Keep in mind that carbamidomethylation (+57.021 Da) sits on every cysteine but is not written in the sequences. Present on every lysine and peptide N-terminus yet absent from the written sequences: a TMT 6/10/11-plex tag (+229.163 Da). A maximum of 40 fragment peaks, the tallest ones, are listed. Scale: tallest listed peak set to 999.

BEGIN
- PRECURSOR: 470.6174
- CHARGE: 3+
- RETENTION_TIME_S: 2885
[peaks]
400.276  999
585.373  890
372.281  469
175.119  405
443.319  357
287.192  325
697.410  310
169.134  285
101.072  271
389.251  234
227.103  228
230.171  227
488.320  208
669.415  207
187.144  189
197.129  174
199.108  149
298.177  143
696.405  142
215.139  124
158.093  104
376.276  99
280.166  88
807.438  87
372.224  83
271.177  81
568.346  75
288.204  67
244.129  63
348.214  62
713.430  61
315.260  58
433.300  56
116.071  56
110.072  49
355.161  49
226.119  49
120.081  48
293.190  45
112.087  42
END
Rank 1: GLAPEQPVTLR
Certainty: 99%
PTMs: only the fixed ones; Chemical formula: C60[13C]4H109N16[15N]O18; Calculated mass: 1408.8241 Da; Share of listed intensity explained: 93%; Bond coverage: 8 of 10; Measured neutral mass: 1408.830 Da; Order not fixed by the main ion series: A3-E5
Matched peaks:
mz,ion
101.072,Q immonium
112.087,R-NH3 immonium
158.093,y1-NH3
169.134,int PV-CO
175.119,y1
187.144,int TL-CO
197.129,int PV
199.108,int PE-CO
215.139,int TL
226.119,int QP
227.103,int PE
230.171,intact tag
271.177,y2-NH3
280.166,int PVT-H2O
287.192,b1
288.204,y2
293.190,y5^2
298.177,int PVT
348.214,y6-H2O^2
355.161,int PEQ
372.224,y3-NH3
372.281,a2
389.251,y3
400.276,b2
443.319,a3
488.320,y4
568.346,y5-NH3
585.373,y5
669.415,a5
696.405,y6-NH3
697.410,b5
713.430,y6

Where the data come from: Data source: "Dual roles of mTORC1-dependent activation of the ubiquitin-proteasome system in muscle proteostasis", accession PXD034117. Sample: Mus musculus. Sample details: material: skeletal muscle. Cleavage enzyme: trypsin. Acquisition was done on Q Exactive HF.